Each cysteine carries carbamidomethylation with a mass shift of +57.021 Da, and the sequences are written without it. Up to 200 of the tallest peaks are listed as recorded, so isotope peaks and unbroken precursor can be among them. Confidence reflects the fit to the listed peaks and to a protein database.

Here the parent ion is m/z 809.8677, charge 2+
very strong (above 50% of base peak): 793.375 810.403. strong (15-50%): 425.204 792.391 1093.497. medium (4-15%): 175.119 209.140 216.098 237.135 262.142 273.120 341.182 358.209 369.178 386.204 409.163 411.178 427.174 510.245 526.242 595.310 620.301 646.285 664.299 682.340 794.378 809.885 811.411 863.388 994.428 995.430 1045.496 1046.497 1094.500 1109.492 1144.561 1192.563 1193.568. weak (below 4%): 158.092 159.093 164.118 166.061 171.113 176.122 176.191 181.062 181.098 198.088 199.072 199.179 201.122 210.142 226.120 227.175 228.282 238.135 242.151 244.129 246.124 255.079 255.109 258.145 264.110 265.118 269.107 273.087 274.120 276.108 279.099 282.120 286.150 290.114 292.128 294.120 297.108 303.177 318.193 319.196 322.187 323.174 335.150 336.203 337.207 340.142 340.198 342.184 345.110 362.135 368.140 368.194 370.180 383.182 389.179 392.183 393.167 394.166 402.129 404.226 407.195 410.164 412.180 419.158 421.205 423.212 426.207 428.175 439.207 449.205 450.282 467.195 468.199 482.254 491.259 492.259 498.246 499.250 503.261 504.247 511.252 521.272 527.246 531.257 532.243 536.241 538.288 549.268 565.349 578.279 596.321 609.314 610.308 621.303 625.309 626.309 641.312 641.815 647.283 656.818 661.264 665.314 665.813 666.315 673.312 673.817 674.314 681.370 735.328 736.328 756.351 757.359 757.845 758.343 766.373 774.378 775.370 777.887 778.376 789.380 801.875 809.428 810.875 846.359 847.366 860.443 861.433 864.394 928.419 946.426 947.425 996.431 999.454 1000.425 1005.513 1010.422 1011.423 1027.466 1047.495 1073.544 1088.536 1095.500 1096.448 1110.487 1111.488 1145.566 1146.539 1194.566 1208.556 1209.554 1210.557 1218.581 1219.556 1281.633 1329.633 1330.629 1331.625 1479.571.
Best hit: SW[Oxidation]HVVMQDESTQR, 80% / SWHVVM[Oxidation]QDESTQR, 20%
Precursor neutral mass: 1617.721 Da
Annotated peaks (top candidate):
- 1093.497: y9+
- 427.174: b3+
- 1094.500: y9+ isotope
- 1192.563: y10+
- 994.428: y8+
- 620.301: y5+
- 1193.568: y10+ isotope
- 863.388: y7+
- 995.430: y8+ isotope
- 175.119: y1+
- 526.242: b4+
- 409.163: b3-H2O+
- 665.314: y11++
- 428.175: b3+ isotope
- 1095.500: y9+ 2nd isotope
- 491.259: y4+
- 665.813: y11++ isotope
- 1329.633: y11+
- 735.328: y6+
- 864.394: y7+ isotope
- 625.309: b5+
- 1330.629: y11+ isotope
- 1194.566: y10+ 2nd isotope
- 336.203: internal HVV
- 527.246: b4+ isotope
- 498.246: a4+
- 996.431: y8+ 2nd isotope
- 621.303: y5+ isotope
- 626.309: b5+ isotope
- 736.328: y6+ isotope
- 290.114: b2+
- 410.164: b3-H2O+ isotope
- 492.259: y4+ isotope
- 846.359: y7-NH3+
- 404.226: y3+
- 847.366: y7-NH3+ isotope
- 756.351: b6+
- 666.315: y11++ 2nd isotope
- 286.150: y2-NH3+
- 303.177: y2+
- 337.207: internal HVV isotope
- 176.122: y1+ isotope
- 158.092: y1-NH3+
- 1331.625: y11+ 2nd isotope
- 499.250: a4+ isotope
- 758.343: y12-NH3++ isotope
- 757.845: y12-NH3++
- 439.207: internal W[Oxidation]HV
- 159.093: immonium W

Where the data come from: Derived from Bombyx mori. Conditions of this sample: material: whole animal; time: egg, freshly laid (white); stage: egg. The proteins were cleaved with trypsin. How were the spectra acquired? On Orbitrap Exploris 480, using HCD.